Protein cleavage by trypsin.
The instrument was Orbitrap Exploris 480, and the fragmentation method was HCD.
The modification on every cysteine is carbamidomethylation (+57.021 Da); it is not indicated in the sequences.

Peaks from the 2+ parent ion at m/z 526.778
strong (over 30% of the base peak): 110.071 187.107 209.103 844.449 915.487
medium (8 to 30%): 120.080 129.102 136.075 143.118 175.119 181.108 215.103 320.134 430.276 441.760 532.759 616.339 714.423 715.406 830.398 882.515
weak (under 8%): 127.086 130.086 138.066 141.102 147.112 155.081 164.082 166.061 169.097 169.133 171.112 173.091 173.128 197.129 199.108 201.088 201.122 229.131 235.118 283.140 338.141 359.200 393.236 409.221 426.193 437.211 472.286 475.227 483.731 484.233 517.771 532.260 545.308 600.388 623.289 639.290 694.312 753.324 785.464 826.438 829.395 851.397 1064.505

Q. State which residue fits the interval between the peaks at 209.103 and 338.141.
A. The distance between the peaks is 129.038, which fits the residue mass of glutamate (E), 129.043.

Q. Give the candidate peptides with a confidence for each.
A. HAEVADAIAR
Estimated confidence: 0.99

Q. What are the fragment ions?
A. immonium H = 110.071; b2 = 209.103; y9 = 915.487; y8 = 844.449; a2 = 181.108; y4 = 430.276; y1 = 175.119; y7 = 715.406; internal VA-CO = 143.118; b3-H2O = 320.134; y6 = 616.339; b3 = 338.141; internal AE-CO = 173.091; internal VA = 171.112; precursor-H2O^2+ = 517.771; y8-H2O = 826.438; y5 = 545.308; internal AE = 201.088; a4 = 409.221; y2-NH3 = 229.131; b4 = 437.211; b7 = 694.312